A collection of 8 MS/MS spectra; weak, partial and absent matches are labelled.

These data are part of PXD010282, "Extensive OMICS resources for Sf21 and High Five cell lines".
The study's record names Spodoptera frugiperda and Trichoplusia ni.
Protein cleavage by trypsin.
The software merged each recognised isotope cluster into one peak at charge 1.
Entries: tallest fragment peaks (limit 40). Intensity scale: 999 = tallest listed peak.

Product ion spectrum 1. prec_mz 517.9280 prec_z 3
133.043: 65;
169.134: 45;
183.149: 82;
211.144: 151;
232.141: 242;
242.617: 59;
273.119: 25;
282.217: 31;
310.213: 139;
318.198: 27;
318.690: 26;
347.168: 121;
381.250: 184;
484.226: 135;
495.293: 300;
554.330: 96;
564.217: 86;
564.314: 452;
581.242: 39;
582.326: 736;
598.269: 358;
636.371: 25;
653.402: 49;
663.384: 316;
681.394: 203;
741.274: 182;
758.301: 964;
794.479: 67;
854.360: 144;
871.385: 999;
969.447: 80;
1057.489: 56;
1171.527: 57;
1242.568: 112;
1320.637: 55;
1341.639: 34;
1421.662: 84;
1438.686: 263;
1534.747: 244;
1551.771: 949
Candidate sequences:
1) [Formyl]-LGVVNAVIC[Carbamidomethyl]NHDGR, medium
Interpreted peaks: imm(C(cam)) (133.043), y2 (232.141), y4^2 (242.617), y3 (347.168), y4 (484.226), a6 (554.330), b6-18 (564.314), y5-17 (581.242), b6 (582.326), y5 (598.269), a7 (653.402), b7-18 (663.384), b7 (681.394), y6-17 (741.274), y6 (758.301), b8 (794.479), y7-17 (854.360), y7 (871.385), b12 (1320.637), precursor (1551.771)

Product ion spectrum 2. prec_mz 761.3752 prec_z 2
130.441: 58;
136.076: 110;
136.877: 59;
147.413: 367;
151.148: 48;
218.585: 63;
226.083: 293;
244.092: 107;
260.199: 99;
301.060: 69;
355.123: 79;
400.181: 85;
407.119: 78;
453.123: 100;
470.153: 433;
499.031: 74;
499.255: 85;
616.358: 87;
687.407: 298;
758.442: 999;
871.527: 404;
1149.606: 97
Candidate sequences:
1) ENEDYIAAQ[Deamidated]QVLK, low
2) ENEDYIAAQQ[Deamidated]VLK, low
Too few site-determining ions to place the modification firmly.
Interpreted peaks under the best match: imm(Y) (136.076), b2-18 (226.083), b2 (244.092), y2 (260.199), b3-18 (355.123), internal AAQ[Deamidated]Q (400.181), b4-18 (470.153), y5 (616.358), y6 (687.407), y7 (758.442), y8 (871.527), y10 (1149.606)

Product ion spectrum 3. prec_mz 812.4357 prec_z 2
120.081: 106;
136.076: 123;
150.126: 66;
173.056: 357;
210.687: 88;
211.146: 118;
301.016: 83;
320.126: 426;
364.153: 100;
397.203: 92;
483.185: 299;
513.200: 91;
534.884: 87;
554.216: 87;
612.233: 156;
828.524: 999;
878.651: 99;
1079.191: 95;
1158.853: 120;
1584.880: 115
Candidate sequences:
1) [Carbamyl]-EFYEAIPLLTAVSK, very low
Interpreted peaks: imm(F) (120.081), imm(Y) (136.076), b1 (173.056), internal IP (211.146), b2 (320.126), internal YEA (364.153), b3 (483.185), b4 (612.233), y8 (828.524)

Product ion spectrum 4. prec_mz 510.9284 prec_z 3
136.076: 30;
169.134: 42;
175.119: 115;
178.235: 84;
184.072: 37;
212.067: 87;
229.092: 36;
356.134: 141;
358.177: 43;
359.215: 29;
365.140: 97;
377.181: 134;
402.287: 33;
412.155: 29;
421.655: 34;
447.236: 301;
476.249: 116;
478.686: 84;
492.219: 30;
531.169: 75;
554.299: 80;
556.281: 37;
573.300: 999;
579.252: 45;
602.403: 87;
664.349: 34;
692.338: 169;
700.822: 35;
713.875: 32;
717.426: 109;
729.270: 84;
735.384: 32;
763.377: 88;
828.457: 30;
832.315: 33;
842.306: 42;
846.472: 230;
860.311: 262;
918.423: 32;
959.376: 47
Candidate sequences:
1) NNNNNIEDSLVRK selected as M+1, high
Interpreted peaks: b2-17 (212.067), b2 (229.092), y6^2 (359.215), y3 (402.287), y5 (602.403), b12^2 (692.338), y6 (717.426), y7-18 (828.457), y7 (846.472)

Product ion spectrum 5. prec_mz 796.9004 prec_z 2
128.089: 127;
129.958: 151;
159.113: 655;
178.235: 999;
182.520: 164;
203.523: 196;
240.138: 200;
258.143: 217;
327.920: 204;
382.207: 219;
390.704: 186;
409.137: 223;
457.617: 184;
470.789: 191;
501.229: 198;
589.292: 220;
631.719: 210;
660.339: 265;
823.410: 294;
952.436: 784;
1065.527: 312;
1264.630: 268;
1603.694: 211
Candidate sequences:
1) SVAAAQIEYAAQN[Deamidated]QK, medium
2) SVAAAQIEYAAQNQ[Deamidated]K, very low
3) SVAAAQIEYAAQ[Deamidated]NQK, very low
Too few site-determining ions to place the modification firmly.
Interpreted peaks under the best match: a2 (159.113), b3-18 (240.138), b3 (258.143), b5-18 (382.207), y4-17 (501.229), y5 (589.292), y6 (660.339), y7 (823.410), y8 (952.436), y9 (1065.527), y11 (1264.630)

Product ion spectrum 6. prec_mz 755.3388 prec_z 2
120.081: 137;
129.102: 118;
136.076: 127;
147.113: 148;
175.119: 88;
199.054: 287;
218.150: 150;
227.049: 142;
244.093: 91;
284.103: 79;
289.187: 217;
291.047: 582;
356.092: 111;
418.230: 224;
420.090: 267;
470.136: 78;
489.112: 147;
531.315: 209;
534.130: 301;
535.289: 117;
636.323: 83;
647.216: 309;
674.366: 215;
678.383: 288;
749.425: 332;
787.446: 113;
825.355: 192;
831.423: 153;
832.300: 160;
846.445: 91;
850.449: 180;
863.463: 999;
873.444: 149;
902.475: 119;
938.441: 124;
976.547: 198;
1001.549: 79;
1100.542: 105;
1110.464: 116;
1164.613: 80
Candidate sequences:
1) C[Pyro-carbamidomethyl]M[Oxidation]ENINAFLEAAK, fairly high
Interpreted peaks: imm(F) (120.081), y1-18 (129.102), y1 (147.113), y2 (218.150), b2-64 (227.049), internal EN (244.093), y3 (289.187), b2 (291.047), b3-64 (356.092), y4 (418.230), b3 (420.090), b4-64 (470.136), y5 (531.315), b4 (534.130), b5 (647.216), y6 (678.383), y7 (749.425), b7 (832.300), y8 (863.463), y9 (976.547)

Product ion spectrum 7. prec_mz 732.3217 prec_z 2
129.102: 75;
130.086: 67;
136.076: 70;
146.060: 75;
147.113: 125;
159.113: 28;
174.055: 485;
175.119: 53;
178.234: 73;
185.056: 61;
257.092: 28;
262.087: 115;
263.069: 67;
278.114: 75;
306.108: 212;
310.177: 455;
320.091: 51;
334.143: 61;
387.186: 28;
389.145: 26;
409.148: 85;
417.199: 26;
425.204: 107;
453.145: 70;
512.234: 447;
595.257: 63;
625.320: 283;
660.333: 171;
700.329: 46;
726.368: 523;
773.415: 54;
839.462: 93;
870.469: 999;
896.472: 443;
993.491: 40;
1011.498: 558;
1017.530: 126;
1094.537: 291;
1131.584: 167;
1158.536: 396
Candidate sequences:
1) SW[Dioxidation]M[Oxidation]DGLTLSDYK, fairly high
Interpreted peaks: y1-18 (129.102), y1-17 (130.086), imm(Y) (136.076), y1 (147.113), internal M[Oxidation]D (263.069), a2 (278.114), b2 (306.108), y2 (310.177), internal M[Oxidation]DG (320.091), internal DGLT (387.186), b3-64 (389.145), internal TLSD (417.199), y3 (425.204), b3 (453.145), y4 (512.234), y5 (625.320), y6 (726.368), y8 (896.472), y9-18 (993.491), y9 (1011.498), y10-64 (1094.537), y10 (1158.536)

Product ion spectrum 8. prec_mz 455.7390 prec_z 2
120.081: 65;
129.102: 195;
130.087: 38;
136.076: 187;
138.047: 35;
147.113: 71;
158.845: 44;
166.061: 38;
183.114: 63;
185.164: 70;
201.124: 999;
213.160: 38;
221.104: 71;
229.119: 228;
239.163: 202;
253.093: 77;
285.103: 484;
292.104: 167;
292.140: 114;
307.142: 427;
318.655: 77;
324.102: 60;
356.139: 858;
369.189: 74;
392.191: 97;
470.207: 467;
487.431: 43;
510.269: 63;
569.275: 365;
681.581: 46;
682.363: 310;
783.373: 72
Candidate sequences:
1) DLLVYC[Carbamidomethyl]K, high
Interpreted peaks: y1-18 (129.102), y1-17 (130.087), imm(Y) (136.076), y1 (147.113), internal LV-28 (185.164), a2 (201.124), internal LV (213.160), b2 (229.119), y2 (307.142), internal YC[Carbamidomethyl] (324.102), y3 (470.207), y4 (569.275), y5 (682.363)